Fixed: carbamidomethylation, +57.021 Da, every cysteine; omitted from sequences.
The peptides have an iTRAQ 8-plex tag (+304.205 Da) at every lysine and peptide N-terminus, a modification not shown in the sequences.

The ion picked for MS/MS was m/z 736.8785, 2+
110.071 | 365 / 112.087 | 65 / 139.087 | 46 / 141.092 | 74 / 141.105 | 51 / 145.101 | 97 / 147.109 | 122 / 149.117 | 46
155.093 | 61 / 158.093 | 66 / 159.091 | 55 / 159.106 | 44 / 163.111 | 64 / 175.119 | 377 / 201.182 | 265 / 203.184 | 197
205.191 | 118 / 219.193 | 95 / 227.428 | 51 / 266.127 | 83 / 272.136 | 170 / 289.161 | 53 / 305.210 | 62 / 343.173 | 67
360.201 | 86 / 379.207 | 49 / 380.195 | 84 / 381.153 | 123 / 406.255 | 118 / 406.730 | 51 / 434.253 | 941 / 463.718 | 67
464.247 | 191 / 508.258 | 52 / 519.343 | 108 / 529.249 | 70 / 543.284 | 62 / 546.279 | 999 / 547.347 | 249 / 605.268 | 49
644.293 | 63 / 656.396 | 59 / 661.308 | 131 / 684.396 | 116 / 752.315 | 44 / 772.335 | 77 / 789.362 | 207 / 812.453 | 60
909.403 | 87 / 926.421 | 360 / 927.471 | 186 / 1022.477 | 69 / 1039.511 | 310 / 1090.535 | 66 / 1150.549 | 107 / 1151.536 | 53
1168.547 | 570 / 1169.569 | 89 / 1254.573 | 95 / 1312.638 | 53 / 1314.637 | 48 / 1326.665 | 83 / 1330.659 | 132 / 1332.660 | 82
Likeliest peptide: EIHQDWANR
Assignment confidence: 99%
Other contenders: nothing close
Theoretical neutral mass: 1471.7475 Da; Intensity explained: 66%; Cleavages seen: 8 of 8; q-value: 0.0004; Observed mass: 1471.742 Da; Stretches of unproven order: none
What each peak is: [(110.071, "immonium H"), (112.087, "immonium R-NH3"), (158.093, "y1-NH3"), (159.091, "immonium W"), (175.119, "y1"), (266.127, "internal-HQ"), (272.136, "y2-NH3"), (289.161, "y2"), (305.210, "tag ion"), (343.173, "y3-NH3"), (360.201, "y3"), (379.207, "internal-IHQ"), (381.153, "internal-HQD"), (406.255, "a1"), (406.730, "b4 2+"), (434.253, "b1"), (463.718, "y7 2+"), (464.247, "b5 2+"), (519.343, "a2"), (529.249, "y4-NH3"), (546.279, "y4"), (547.347, "b2"), (656.396, "a3"), (661.308, "y5"), (684.396, "b3"), (772.335, "y6-NH3"), (789.362, "y6"), (812.453, "b4"), (909.403, "y7-NH3"), (926.421, "y7"), (927.471, "b5"), (1022.477, "y8-NH3"), (1039.511, "y8")]

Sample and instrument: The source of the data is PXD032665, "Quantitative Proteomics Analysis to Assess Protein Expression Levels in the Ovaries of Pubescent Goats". Species: Capra hircus. Experimental condition: strain: Anhui white goat; material: ovary; itraq mix: prepubertal and pubertal ovaries. Enzyme: trypsin. Acquired on Q Exactive HF.